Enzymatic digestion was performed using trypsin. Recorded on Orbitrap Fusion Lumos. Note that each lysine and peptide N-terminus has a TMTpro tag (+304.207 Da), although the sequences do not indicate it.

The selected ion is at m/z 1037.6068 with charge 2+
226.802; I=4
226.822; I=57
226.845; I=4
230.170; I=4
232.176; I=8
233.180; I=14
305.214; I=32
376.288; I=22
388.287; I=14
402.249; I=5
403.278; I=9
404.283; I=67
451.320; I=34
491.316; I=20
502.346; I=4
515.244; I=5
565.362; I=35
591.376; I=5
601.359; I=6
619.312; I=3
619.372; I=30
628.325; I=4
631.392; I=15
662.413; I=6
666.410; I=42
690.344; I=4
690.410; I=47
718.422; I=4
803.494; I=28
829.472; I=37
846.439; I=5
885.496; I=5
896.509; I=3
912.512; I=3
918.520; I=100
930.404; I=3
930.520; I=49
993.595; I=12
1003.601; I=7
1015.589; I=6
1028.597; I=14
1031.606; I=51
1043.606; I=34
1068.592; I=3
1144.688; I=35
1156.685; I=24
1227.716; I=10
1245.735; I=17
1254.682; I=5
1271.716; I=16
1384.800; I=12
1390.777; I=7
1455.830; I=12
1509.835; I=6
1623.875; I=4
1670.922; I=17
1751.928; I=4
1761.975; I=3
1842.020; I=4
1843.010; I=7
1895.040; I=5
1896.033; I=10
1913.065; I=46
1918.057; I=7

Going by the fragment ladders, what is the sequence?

The precursor ion at m/z 1037.6068 carries charge 2+, so its neutral mass is 2073.199 Da.

Starting from water plus a proton (19.018), the y series reads from the C-terminus:
y1 451.320: +432.302 = K(+304.21)
y2 565.362: +114.042 = N
y3 666.410: +101.048 = T
y4 829.472: +163.062 = Y
y5 930.520: +101.048 = T
y6 1043.606: +113.086 = L/I
y7 1156.685: +113.079 = L/I
y8 1271.716: +115.031 = D
y9 1384.800: +113.084 = L/I
y10 1455.830: +71.030 = A
y12 1670.922: +215.092 = a gap that could be N + T, or Q + S
Last y ion to whole peptide (MH+): 403.28 = V with the terminal +304.21

b series, reading in from the N-terminus, initial value a proton (1.007):
b1 404.283: +403.276 = V with the terminal +304.21
b2 491.316: +87.033 = S
b3 619.372: +128.056 = Q
b4 690.410: +71.038 = A
b5 803.494: +113.084 = L/I
b6 918.520: +115.026 = D
b7 1031.606: +113.086 = L/I
b8 1144.688: +113.082 = L/I
b9 1245.735: +101.047 = T
b11 1509.835: +264.100 = a gap that could be T + Y
b12 1623.875: +114.040 = N
Interval from the last b ion to the full peptide (MH+ less H2O): 432.32 = K(+304.21)

Result: VSQALDILTYTNK, 2073.197 Da (calculated). Caveat: nothing in these steps tells L from I.

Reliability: very strong
Ions assigned: 451.320 (y1), 565.362 (y2), 666.410 (y3), 829.472 (y4), 930.520 (y5), 1043.606 (y6), 1156.685 (y7), 1271.716 (y8), 1384.800 (y9), 1455.830 (y10), 1670.922 (y12), 404.283 (b1), 491.316 (b2), 619.372 (b3), 690.410 (b4), 803.494 (b5), 918.520 (b6), 1031.606 (b7), 1144.688 (b8), 1245.735 (b9), 1509.835 (b11), 1623.875 (b12), 912.512 (y5-18), 1254.682 (y8-17), 601.359 (b3-18), 1227.716 (b9-18), 1390.777 (b10-18), 376.288 (a1), 591.376 (a3), 662.413 (a4), 1028.597 (prec-18(2+)), 305.214 (whole tag)